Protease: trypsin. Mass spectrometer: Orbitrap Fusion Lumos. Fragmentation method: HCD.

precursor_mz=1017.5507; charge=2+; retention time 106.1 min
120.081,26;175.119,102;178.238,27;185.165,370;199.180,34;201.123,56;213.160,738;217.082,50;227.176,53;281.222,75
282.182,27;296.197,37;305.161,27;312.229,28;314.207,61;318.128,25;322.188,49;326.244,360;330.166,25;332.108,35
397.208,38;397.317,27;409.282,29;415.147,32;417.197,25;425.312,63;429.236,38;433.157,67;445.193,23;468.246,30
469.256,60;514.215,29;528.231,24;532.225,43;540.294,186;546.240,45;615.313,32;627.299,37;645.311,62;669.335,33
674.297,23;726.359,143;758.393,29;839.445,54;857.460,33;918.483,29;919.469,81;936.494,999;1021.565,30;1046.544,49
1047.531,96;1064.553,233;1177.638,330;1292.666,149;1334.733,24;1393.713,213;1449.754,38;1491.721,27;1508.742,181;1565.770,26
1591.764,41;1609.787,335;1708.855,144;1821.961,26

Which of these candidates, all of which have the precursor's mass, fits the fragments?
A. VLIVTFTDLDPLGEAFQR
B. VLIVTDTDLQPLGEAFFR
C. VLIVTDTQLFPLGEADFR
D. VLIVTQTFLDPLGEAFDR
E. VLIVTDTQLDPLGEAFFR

The peptide is VLIVTDTDLQPLGEAFFR (B).

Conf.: 99%
Peak identities: 175.119 is y1 +R; 322.188 is y2 +F; 469.256 is y3 +F; 540.294 is y4 +A; 669.335 is y5 +E; 726.359 is y6 +G; 839.445 is y7 +L; 936.494 is y8 +P; 1064.553 is y9 +Q; 1177.638 is y10 +L; 1292.666 is y11 +D; 1393.713 is y12 +T; 1508.742 is y13 +D; 1609.787 is y14 +T; 1708.855 is y15 +V; 213.160 is b2 +VL; 326.244 is b3 +I; 425.312 is b4 +V; 857.460 is b8; 305.161 is y2-NH3; 918.483 is y8-H2O; 919.469 is y8-NH3; 1046.544 is y9-H2O; 1047.531 is y9-NH3; 1491.721 is y13-NH3; 1591.764 is y14-H2O; 185.165 is a2; 397.317 is a4; 199.180 is int LI-CO; 201.123 is int VT; 217.082 is int TD; 227.176 is int LI; 296.197 is int IVT-H2O; 314.207 is int IVT; 318.128 is int TDT; 330.166 is int TDL; 332.108 is int DTD; 397.208 is int PLGE; 417.197 is int VTDT; 429.236 is int IVTD; 433.157 is int TDTD; 445.193 is int DTDL; 468.246 is int PLGEA; 615.313 is int PLGEAF; 120.081 is immonium F